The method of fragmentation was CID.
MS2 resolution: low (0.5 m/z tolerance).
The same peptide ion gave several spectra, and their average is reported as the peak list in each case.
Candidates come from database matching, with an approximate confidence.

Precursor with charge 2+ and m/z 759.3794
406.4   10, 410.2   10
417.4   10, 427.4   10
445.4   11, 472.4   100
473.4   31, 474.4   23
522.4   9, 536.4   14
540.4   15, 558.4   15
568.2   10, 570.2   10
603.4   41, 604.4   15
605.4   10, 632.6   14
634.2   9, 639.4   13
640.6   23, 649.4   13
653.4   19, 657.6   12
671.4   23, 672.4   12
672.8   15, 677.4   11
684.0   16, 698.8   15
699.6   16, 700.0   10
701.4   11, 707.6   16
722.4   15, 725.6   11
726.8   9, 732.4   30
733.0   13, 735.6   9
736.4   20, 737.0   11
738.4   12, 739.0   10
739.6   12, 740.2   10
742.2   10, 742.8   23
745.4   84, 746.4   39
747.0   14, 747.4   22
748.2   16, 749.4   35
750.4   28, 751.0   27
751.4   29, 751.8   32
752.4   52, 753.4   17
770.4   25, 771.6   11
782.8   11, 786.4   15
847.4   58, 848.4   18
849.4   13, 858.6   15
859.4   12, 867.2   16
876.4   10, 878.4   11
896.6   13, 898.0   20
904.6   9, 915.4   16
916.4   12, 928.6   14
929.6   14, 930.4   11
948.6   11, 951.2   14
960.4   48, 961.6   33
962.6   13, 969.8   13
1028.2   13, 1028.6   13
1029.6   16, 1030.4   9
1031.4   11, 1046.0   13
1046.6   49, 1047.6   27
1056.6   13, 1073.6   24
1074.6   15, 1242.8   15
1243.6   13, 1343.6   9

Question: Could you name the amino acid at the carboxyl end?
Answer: R = arginine.

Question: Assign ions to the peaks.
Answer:
y(4): 472.4
y(5) +M: 603.4
y(6) +E: 732.4
y(7) +D: 847.4
y(8) +I: 960.4
y(9) +I: 1073.6
b(5): 558.4
b(6) +I: 671.4
b(7) +D: 786.4
b(8) +E: 915.4
b(9) +M: 1046.6
b(12) +PVT: 1343.6
y(9)-NH3: 1056.6
b(6)-H2O: 653.4
y(4) M+1: 473.4
y(5) M+1: 604.4
b(6) M+1: 672.4
y(7) M+1: 848.4
y(8) M+1: 961.6
b(9) M+1: 1047.6
y(9) M+1: 1074.6

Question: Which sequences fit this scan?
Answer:
1. TEDVIIDEMPVTR - 0.99

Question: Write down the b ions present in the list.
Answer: b5, b6, b7, b8, b9 and b12.